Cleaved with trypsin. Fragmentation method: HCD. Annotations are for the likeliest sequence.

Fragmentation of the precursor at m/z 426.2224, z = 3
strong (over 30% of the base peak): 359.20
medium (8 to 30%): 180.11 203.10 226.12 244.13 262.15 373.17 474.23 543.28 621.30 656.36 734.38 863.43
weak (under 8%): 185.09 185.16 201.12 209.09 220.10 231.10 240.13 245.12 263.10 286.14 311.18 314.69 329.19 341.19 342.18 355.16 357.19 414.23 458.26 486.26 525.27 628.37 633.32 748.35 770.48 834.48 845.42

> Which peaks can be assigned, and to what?
y3+ 359.20 | y4+ 474.23 | y3++ 180.11 | y7+ 863.43 | y2+ 262.15 | y6+ 734.38 | b6+ 656.36 | int(DK) 244.13 | b5+ 543.28 | int(DKE) 373.17 | y5+ 621.30 | y3-H2O+ 341.19 | y3-NH3+ 342.18 | int(DKE-H2O) 355.16 | int(PS) 185.09 | b5-H2O+ 525.27 | int(IDKE) 486.26 | b3+ 286.14 | y2-NH3+ 245.12 | a6+ 628.37 | int(FD) 263.10 | y7-H2O+ 845.42 | b4+ 414.23

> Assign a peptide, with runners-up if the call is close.
GIDKELFDPSR
Conf.: almost certain

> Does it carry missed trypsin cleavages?
1 altogether: after K4.